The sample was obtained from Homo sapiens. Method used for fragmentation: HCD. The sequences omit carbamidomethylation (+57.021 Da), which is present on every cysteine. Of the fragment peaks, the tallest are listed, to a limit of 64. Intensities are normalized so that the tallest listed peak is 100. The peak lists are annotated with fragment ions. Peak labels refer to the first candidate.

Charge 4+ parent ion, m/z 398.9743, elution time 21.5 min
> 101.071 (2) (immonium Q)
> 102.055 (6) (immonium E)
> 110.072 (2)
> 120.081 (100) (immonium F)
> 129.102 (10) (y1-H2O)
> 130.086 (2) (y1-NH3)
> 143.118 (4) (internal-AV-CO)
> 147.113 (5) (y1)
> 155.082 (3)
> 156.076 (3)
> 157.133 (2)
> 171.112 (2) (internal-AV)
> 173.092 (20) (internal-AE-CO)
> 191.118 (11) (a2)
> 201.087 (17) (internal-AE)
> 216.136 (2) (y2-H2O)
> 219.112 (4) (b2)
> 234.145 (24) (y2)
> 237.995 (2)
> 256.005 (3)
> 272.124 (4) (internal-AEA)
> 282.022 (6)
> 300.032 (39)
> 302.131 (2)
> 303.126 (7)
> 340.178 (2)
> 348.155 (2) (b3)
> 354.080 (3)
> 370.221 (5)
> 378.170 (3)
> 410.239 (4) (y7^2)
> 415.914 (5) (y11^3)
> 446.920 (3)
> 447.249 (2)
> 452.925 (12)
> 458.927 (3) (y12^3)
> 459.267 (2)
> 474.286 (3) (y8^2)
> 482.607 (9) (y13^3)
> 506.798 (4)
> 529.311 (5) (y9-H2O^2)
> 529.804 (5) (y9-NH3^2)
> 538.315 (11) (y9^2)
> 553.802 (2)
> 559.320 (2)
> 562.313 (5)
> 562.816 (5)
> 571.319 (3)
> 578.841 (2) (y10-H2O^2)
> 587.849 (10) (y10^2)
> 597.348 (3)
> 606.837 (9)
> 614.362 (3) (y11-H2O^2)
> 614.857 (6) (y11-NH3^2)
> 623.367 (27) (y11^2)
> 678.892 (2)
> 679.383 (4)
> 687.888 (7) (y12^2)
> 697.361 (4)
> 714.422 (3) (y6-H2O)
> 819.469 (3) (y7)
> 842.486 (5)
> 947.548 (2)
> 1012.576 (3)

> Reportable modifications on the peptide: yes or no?
No modification to report.

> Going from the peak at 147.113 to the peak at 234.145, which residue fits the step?
For a gap of 87.032, the match is serine (S), with residue mass 87.032.

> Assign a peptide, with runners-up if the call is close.
#1 FAEAVQKSRKVDSK, probability 99%

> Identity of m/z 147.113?
m/z 147.113 is y1: the last residue (K), charge 1+.

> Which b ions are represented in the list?
b2 and b3.